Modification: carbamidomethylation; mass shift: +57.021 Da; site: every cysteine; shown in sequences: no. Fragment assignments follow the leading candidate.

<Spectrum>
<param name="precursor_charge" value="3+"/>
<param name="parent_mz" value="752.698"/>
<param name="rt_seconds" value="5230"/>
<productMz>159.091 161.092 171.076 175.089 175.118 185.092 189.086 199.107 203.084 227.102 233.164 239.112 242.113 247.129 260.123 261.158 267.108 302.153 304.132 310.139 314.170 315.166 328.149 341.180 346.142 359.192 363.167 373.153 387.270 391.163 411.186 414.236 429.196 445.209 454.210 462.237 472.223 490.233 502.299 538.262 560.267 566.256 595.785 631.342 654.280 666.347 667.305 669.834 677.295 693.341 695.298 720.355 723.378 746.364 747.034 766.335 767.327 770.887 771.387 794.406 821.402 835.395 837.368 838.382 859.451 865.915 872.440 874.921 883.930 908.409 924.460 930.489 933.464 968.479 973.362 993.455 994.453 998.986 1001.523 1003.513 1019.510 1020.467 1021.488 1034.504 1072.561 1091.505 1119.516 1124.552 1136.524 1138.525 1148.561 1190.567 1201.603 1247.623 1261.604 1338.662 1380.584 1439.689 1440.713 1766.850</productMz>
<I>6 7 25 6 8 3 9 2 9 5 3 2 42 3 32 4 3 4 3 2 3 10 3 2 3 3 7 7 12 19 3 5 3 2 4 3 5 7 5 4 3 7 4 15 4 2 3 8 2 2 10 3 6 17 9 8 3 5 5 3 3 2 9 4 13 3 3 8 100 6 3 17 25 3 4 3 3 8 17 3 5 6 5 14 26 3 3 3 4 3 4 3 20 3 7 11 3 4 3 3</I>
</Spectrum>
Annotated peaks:
y_16 2+ 883.930
b_3-H2O 242.113
b_3 260.123
y_10 1072.561
b_2-H2O 171.076
y_17 2+ 933.464
y_11 1201.603
b_4 391.163
y_9 1001.523
y_6 746.364
y_8 930.489
y_5 631.342
y_19 2+ 1034.504
y_7 859.451
y_3 387.270
y_12 1338.662
int. PETTHE 695.298
int. AM 203.084
b_2 189.086
y_12 2+ 669.834
y_18 2+ 998.986
y_1 175.118
y_16-H2O 2+ 874.921
b_4-H2O 373.153
int. PETTH 566.256
a_2 161.092
b_5 490.233
a_4 363.167
int. AM-CO 175.089
y_14 2+ M+1 771.387
int. PE 227.102
y_4 502.299
y_14 2+ 770.887
b_5-H2O 472.223
int. AMV 302.153
y_17-H2O 2+ 924.460
a_5 462.237
y_16 1766.850
int. PET 328.149
int. TAM 304.132
int. HE 267.108
y_13 2+ 720.355
int. PETT 429.196
int. PET-H2O 310.139
int. TH 239.112
int. PE-CO 199.107
y_15 2+ 835.395
Peptide: STAMVPETTHEAAAIDEDVLR
How sure: secure
Modifications: none
Elemental formula: C94H154N26O36S
Intensity explained: 73%
Source protein: RING-type E3 ubiquitin-protein ligase PPIL2 (PPIL2, Q13356)
Location: 252-272

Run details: The specimen is from Homo sapiens. Sample details: strain: K562; treatment: none (nuclear proteome); extract: nuclear extract, FASP digest; method: label-free, SAX fractionation; fraction: SAX pH 3. Fragmentation technique: HCD.